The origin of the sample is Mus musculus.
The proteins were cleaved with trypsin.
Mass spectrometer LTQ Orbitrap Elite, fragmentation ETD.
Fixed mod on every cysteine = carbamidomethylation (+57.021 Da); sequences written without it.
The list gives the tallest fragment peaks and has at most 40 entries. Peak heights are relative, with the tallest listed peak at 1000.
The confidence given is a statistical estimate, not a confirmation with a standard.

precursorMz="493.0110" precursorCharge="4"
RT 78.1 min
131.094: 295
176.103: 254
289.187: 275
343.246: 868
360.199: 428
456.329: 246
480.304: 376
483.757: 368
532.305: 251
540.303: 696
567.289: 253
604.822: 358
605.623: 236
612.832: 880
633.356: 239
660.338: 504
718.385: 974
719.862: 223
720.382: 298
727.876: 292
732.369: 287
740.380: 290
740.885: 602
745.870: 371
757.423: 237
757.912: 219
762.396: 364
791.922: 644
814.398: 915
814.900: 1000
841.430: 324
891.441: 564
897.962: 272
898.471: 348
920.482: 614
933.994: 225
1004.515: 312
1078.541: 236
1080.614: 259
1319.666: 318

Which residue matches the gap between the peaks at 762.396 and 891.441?
The two peaks differ by 129.045; this matches glutamate (E), residue mass 129.043.

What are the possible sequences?
#1 SALDKTEELEVSNGHLVK (secure)

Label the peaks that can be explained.
- c15 2+ iso1, 814.900
- c15 2+, 814.398
- z3, 343.246
- z10 2+, 540.303
- c17 2+, 920.482
- c8, 891.441
- c12 2+, 660.338
- z4, 480.304
- c14 2+, 745.870
- z9 2+, 483.757
- c7, 762.396
- z11 2+, 604.822
- z16 2+ iso1, 898.471
- z15 2+, 841.430
- c12, 1319.666
- c9, 1004.515
- z1, 131.094
- c3, 289.187
- z16 2+, 897.962
- c2, 176.103
- c10 2+, 567.289
- c5, 532.305
- c6, 633.356
- z13 2+, 719.862